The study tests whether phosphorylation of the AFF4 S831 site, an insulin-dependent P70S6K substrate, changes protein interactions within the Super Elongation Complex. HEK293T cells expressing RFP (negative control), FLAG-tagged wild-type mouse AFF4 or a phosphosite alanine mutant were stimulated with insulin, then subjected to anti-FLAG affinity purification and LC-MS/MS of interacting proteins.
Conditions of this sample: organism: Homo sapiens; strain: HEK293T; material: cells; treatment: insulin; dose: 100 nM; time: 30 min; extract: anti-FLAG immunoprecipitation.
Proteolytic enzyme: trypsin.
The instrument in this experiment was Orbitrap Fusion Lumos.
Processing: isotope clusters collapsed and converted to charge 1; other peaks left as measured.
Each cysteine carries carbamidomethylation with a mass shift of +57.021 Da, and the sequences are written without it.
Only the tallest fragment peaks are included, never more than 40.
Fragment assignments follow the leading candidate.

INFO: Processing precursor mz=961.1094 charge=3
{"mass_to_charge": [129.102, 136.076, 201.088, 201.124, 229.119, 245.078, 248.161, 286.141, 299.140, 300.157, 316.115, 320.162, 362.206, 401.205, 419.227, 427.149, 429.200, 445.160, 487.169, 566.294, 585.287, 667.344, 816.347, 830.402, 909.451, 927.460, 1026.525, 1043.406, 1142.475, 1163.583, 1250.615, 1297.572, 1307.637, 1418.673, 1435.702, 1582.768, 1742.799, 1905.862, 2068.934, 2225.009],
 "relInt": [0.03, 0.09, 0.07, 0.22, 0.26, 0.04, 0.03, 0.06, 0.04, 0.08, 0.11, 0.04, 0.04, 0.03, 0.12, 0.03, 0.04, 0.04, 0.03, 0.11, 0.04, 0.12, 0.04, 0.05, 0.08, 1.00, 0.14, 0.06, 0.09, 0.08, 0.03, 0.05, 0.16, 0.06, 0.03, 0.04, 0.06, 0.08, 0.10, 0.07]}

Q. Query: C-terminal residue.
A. It is lysine (K).

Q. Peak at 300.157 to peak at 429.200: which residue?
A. The match is glutamate (E): gap 129.043, residue mass 129.043.

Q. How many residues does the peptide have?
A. It contains 26 residues.

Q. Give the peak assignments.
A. 927.46 y9 | 229.12 b2 | 201.12 a2 | 1307.64 y13 | 1026.53 y10 | 667.34 y7 | 419.23 y5 | 316.12 internal-AED | 566.29 y6 | 2068.93 y18 | 136.08 imm(Y) | 909.45 y9-H2O | 1163.58 y11 | 300.16 b3 | 1905.86 y17 | 2225.01 y20 | 201.09 internal-EA | 1742.80 y16 | 1418.67 y14-NH3 | 286.14 internal-DLG | 830.40 y8 | 362.21 y4 | 245.08 internal-ED | 320.16 internal-GVY | 429.20 b4 | 1582.77 y15 | 445.16 internal-EAED | 129.10 y1-H2O | 487.17 internal-YYC | 1435.70 y14 | 1250.62 y12 | 401.21 a4 | 248.16 y2

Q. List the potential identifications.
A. VEAEDLGVYYCFQGSHVPYTFGGGTK (confident, 99%)

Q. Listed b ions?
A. b2, b3 and b4.

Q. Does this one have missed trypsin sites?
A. Zero.

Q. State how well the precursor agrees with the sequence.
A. The calculated m/z equals 961.1094; accordingly, the error equals 0.0 ppm.